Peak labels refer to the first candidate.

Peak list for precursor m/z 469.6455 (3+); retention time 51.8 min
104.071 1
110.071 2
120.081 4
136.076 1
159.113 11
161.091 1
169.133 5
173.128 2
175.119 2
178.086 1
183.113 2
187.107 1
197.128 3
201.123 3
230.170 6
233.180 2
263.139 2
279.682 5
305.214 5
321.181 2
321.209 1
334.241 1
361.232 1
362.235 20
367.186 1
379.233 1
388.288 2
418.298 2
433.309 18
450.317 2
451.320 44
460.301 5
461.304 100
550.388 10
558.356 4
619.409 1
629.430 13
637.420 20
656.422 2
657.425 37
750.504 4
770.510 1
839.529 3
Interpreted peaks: 461.304 (b2) | 451.320 (y1) | 657.425 (b4) | 637.420 (y3) | 362.235 (b1) | 433.309 (a2) | 629.430 (a4) | 159.113 (int(SV-CO)) | 550.388 (y2) | 305.214 (tag ion) | 169.133 (int(VP-CO)) | 558.356 (b3) | 750.504 (y4) | 839.529 (b6-H2O) | 197.128 (int(VP)) | 201.123 (int(IS)) | 183.113 (int(IS-H2O)) | 173.128 (int(IS-CO)) | 770.510 (b5) | 187.107 (int(SV)) | 619.409 (y3-H2O) | 334.241 (a1)
Suggested sequence: [TMTpro]-GVPVISVK[TMTpro]
Confidence: almost certain
Mods: a TMTpro tag on the N-terminus and a TMTpro tag on K8 | Formula: C53[13C]14H117N11[15N]4O16 | Calculated monoisotopic mass: 1405.9154 Da | Mass error: -0.5 ppm | Intensity explained: 87% | Bond coverage: 7 of 7 | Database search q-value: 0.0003 | Source protein: Scaffold attachment factor B1 (SAFB, Q15424) | Location: 571-578

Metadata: The sample was taken from Homo sapiens. The sample: strain: PC3; fraction: 18. Protein digestion was performed with trypsin. Fragmentation by HCD; spectra measured on Q Exactive.